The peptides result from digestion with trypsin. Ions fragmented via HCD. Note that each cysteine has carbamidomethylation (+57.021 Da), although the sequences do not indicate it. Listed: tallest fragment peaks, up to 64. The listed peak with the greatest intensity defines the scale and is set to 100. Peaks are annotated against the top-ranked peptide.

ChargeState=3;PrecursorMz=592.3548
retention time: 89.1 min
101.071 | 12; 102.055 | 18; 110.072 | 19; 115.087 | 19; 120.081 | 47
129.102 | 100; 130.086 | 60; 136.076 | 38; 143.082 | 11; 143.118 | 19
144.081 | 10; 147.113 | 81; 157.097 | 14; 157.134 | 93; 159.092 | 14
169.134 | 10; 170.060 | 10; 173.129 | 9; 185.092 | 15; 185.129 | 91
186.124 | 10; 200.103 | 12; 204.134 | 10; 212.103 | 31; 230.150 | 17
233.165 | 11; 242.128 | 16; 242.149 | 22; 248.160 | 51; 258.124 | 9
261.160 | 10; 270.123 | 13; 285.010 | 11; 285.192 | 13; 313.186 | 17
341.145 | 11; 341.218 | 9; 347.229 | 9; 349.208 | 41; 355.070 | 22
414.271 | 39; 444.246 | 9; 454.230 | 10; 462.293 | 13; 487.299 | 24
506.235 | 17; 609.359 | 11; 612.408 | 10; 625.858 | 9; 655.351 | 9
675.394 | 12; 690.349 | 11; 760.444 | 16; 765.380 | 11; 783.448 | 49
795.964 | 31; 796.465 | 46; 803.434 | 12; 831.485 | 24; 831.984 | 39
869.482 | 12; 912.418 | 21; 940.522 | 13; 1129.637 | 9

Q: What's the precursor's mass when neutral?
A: Mass (neutral) 1774.043 Da, computed as (m/z − 1.00728) × 3.

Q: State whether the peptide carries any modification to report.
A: Modifications to report: none.

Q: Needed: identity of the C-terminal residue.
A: The residue is lysine (K).

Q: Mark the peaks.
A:
102.055	Imm-E
115.087	int. AA-CO
120.081	Imm-F
129.102	y1-H2O
130.086	y1-NH3
143.082	int. AA
147.113	y1
157.134	a2
185.129	b2
200.103	int. AAG
230.150	y2-H2O
233.165	int. IF-CO
242.149	int. AGL
248.160	y2
261.160	int. IF
285.192	a4
313.186	b4
341.218	int. AGLV
349.208	y3
462.293	y4
609.359	y5
625.858	y10^2+
675.394	y11^2+
760.444	y13^2+
795.964	y14^2+
796.465	y14^2+ isotope
831.485	y15^2+
831.984	y15^2+ isotope

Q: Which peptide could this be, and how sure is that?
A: IAAGLVKREDIFLTTK, probability 0.99